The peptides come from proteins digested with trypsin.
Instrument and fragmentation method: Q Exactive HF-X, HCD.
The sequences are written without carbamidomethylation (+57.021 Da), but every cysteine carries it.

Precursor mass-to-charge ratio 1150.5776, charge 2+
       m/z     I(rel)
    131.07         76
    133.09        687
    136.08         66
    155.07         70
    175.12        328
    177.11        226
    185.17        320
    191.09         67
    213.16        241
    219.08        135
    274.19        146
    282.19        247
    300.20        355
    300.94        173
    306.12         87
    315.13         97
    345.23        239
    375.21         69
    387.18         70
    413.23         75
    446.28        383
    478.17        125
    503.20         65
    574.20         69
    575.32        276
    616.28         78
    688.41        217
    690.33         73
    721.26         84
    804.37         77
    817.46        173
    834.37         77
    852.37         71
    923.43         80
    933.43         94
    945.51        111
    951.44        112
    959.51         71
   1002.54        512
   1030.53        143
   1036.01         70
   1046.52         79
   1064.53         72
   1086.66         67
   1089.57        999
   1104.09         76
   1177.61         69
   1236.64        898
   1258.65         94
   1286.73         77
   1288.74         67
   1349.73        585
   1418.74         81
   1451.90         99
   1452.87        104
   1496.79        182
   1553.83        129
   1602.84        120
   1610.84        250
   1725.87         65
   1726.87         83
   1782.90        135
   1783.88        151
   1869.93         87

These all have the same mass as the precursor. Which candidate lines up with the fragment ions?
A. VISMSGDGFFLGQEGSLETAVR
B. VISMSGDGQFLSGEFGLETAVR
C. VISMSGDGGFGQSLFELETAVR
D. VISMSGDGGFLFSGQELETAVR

Select D (VISMSGDGGFLFSGQELETAVR). Matches among the b and y ions: 12 for A, 11 for B, 16 for C and 20 for D.

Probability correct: 0.99
Annotated peaks: y1 = 175.12 | a2 = 185.17 | int. SM-CO = 191.09 | b2 = 213.16 | int. SM = 219.08 | y2 = 274.19 | b3-H2O = 282.19 | b3 = 300.20 | int. SMS = 306.12 | int. GQE = 315.13 | y3 = 345.23 | int. GGFL = 375.21 | b4-H2O = 413.23 | y4 = 446.28 | y5 = 575.32 | y6 = 688.41 | b7 = 690.33 | b9 = 804.37 | y7 = 817.46 | b10-H2O = 933.43 | y8 = 945.51 | b10 = 951.44 | y9 = 1002.54 | b11-H2O = 1046.52 | b11 = 1064.53 | y10 = 1089.57 | y11 = 1236.64 | y12 = 1349.73 | y13 = 1496.79 | y14 = 1553.83 | y15 = 1610.84 | y16 = 1725.87 | y16 isotope = 1726.87 | y17 = 1782.90 | y18 = 1869.93